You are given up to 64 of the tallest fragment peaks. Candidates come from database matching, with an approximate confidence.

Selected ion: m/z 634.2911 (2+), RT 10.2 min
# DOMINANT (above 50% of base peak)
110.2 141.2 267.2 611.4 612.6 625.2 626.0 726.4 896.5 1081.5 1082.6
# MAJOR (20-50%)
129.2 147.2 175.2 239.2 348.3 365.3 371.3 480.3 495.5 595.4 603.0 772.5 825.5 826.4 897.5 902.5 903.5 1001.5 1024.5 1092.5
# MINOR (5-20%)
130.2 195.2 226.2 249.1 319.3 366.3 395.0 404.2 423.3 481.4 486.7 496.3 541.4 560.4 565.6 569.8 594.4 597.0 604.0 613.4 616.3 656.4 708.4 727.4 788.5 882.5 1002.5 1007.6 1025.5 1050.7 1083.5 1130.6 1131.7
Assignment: HEVGHIDN[Deamidated]SMK 99%
Theoretical neutral mass: 1266.5663 Da | Bonds covered: 9 of 10 | Organism: Homo sapiens | Residues the ladder does not order: S9-M10
Peak identities: {"y1-H2O": 129.2, "y1": 147.2, "a2": 239.2, "b2-H2O": 249.1, "b2": 267.2, "b3-H2O or y3-NH3": 348.3, "y3": 365.3, "b3": 366.3, "b4": 423.3, "y4": 480.3, "b5": 560.4, "y5": 595.4, "precursor-H2O++": 625.2, "y6": 708.4, "b7": 788.5, "y8": 902.5, "b8": 903.5, "y9": 1001.5, "y9 M+1": 1002.5, "y10": 1130.6, "y10 M+1": 1131.7}

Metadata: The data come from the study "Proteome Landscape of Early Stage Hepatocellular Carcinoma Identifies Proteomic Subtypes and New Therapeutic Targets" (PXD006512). Sample species: Homo sapiens. Protease used: trypsin. MS/MS on Orbitrap Fusion, fragmentation by HCD. The fragment scans are low resolution (about ±0.5 m/z).